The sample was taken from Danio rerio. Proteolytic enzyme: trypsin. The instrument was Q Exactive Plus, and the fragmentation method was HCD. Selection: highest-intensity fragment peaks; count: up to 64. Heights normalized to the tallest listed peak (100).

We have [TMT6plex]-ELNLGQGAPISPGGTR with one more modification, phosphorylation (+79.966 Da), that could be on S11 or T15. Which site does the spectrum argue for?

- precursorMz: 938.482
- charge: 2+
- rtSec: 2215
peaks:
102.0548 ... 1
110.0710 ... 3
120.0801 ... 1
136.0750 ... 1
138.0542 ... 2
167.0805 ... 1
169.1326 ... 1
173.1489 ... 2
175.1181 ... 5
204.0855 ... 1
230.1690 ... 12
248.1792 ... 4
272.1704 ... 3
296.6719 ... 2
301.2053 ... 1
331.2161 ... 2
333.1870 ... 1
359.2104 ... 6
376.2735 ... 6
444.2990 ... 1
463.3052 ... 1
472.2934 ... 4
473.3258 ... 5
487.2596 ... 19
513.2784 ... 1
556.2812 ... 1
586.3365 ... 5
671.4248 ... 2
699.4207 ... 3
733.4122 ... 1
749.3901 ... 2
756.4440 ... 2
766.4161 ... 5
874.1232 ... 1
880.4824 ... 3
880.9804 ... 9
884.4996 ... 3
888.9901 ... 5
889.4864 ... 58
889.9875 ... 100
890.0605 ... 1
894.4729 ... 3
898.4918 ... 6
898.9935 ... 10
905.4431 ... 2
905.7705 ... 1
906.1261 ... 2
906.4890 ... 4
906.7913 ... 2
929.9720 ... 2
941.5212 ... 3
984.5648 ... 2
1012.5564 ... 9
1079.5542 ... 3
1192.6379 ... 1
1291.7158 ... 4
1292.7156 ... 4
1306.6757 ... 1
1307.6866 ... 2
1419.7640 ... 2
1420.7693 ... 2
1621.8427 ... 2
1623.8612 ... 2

The assignment to S11 agrees with y3 at 333.1870 and y5 at 487.2596, while the assignment to T15 does not. The modification sits at S11, so the peptide is [TMT6plex]-ELNLGQGAPIS[Phospho]PGGTR.

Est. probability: 0.99
Annotation:
m/z 102.0548: imm(E)
m/z 175.1181: y1
m/z 230.1690: intact tag
m/z 331.2161: a1
m/z 333.1870: y3
m/z 359.2104: b1
m/z 444.2990: a2
m/z 472.2934: b2
m/z 487.2596: y5
m/z 556.2812: y6-H3PO4
m/z 586.3365: b3
m/z 671.4248: a4
m/z 699.4207: b4
m/z 756.4440: b5
m/z 766.4161: y8-H3PO4
m/z 884.4996: b6
m/z 889.4864: p-H3PO4++
m/z 889.9875: p-H3PO4++ isotope
m/z 894.4729: y10-H3PO4
m/z 941.5212: b7
m/z 984.5648: a8
m/z 1012.5564: b8
m/z 1079.5542: y12-H3PO4
m/z 1192.6379: y13-H3PO4
m/z 1291.7158: b11-H3PO4
m/z 1292.7156: b11-H3PO4 isotope
m/z 1306.6757: y14-H3PO4
m/z 1307.6866: y14-H3PO4 isotope
m/z 1419.7640: y15-H3PO4
m/z 1420.7693: y15-H3PO4 isotope